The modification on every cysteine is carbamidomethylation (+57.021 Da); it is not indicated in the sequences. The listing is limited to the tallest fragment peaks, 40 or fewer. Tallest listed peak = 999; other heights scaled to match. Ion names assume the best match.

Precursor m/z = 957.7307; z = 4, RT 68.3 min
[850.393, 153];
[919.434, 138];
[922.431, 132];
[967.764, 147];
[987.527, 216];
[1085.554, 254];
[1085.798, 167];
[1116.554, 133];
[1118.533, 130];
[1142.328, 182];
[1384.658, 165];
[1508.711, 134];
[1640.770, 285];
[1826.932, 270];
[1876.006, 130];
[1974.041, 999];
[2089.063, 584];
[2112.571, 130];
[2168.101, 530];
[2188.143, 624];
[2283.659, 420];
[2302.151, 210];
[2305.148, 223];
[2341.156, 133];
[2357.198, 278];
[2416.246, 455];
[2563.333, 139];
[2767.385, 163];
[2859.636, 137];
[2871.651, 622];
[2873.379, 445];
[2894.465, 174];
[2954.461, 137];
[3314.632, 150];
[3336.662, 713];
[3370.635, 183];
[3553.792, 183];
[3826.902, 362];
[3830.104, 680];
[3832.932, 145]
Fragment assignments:
1974.041 y(16)
987.527 y(16)²⁺
2089.063 y(17) +D
2188.143 y(18) +V
2416.246 y(20) +LN(deam)
2563.333 y(21) +F
2894.465 y(24) +PAY
1640.770 b(15)
1085.554 y(18)-H2O²⁺
3553.792 y(30)-H2O
1508.711 b(14)-NH3
919.434 b(17)-NH3²⁺
What it could be: {"AANSFAEDKPAYFLN(deam)VDPFYYIQTDKGFIKEPK": "25%", "AAN(deam)SFAEDKPAYFLNVDPFYYIQTDKGFIKEPK": "20%"}
Too few site-determining ions to place the modification firmly.
Neutral mass: 3826.894 Da

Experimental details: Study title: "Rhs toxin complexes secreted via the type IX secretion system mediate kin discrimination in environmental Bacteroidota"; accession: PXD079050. Taxon: Chryseobacterium nematophagum. Conditions of this sample: material: culture supernatant (secreted proteins); time: overnight culture; extract: TCA precipitation. The proteins had been digested by trypsin. What were the spectra measured on? timsTOF HT.